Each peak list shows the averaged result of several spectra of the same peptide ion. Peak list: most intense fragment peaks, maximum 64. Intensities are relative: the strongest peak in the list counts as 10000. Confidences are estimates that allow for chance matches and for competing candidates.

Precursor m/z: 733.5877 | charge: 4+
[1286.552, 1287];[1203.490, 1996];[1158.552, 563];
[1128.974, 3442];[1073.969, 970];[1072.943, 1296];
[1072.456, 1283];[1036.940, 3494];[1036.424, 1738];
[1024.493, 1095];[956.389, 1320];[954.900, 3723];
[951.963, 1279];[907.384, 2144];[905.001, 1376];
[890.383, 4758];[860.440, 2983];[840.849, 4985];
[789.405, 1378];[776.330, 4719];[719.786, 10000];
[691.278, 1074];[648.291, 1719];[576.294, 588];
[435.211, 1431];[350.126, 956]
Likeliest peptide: VLFSDINAYEVELGTDEEKHC[+57.0215]FC[+57.0215]R
Assignment confidence: near certain, 99%
Monoisotopic mass: 2930.3215 Da
Matched intensity: 70%
Bond coverage: 12 of 23
Order taken from the database: V1-F3, S4-I6, T15-E17, K19-R24
Peak assignments: int. FSD = 350.126 | y10++ = 691.278 | y11++ = 719.786 | y12++ = 776.330 | b7 = 789.405 | y13++ = 840.849 | b8 = 860.440 | y14++ = 890.383 | y6 = 907.384 | y15++ = 954.900 | y7 = 1036.424 | y18++ = 1128.974 | y21++ = 1286.552

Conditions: The biological material was derived from Zea mays. The fragments were produced by CID.